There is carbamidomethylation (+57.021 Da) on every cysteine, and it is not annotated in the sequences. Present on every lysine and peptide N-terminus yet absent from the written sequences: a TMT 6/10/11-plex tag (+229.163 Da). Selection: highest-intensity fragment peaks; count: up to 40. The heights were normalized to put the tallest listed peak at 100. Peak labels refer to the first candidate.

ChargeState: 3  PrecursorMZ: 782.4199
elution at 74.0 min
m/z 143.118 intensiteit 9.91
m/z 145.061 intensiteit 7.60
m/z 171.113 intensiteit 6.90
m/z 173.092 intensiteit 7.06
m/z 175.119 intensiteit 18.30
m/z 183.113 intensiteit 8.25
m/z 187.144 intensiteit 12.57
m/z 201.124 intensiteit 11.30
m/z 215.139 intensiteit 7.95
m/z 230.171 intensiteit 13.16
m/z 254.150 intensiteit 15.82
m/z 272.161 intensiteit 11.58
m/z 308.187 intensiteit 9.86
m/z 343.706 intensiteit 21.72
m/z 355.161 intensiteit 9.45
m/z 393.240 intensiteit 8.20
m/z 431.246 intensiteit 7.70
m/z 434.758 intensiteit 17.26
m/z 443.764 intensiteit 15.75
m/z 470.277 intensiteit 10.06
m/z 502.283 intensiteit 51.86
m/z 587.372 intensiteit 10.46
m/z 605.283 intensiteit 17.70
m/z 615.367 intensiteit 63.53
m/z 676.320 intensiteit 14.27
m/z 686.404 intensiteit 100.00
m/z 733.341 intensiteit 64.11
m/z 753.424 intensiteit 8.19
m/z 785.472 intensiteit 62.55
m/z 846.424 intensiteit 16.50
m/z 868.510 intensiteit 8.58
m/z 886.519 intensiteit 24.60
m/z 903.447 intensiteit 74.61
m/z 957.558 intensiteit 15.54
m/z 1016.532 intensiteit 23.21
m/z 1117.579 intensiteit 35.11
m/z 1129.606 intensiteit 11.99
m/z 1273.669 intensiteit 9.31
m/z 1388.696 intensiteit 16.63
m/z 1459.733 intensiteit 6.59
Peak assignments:
* 175.119 = y1
* 605.283 = y5
* 676.320 = y6
* 733.341 = y7
* 846.424 = y8
* 903.447 = y9
* 1016.532 = y10
* 1117.579 = y11
* 1273.669 = y13
* 1388.696 = y14
* 1459.733 = y15
* 431.246 = b2
* 502.283 = b3
* 615.367 = b4
* 686.404 = b5
* 785.472 = b6
* 886.519 = b7
* 957.558 = b8
* 1129.606 = b10
* 868.510 = b7-18
* 587.372 = a4
* 143.118 = internal-AV-28
* 171.113 = internal-AV
* 173.092 = internal-TA
* 183.113 = internal-VT-18
* 187.144 = internal-TL-28
* 201.124 = internal-VT
* 215.139 = internal-TL
* 254.150 = internal-AVT-18
* 272.161 = internal-AVT
* 230.171 = whole tag
First choice: SNAIAVTAN[Deamidated]GVTLGIGAGQMNR, probability 98%
Elemental formula: C95[13C]4H170N29[15N]O33S
Theoretical neutral mass: 2344.2372 Da
Mass error: +0.3 ppm
Matched intensity: 88%
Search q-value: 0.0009
Neutral mass: 2344.238 Da

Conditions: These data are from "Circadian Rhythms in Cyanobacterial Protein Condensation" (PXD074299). The analysed material came from Synechococcus elongatus PCC 7942 = FACHB-805. The sample: strain: PCC 7942; time: dawn; extract: soluble supernatant fraction. Protease for the digest: trypsin. The measurements used Orbitrap Fusion Lumos as the mass spectrometer and HCD for fragmentation.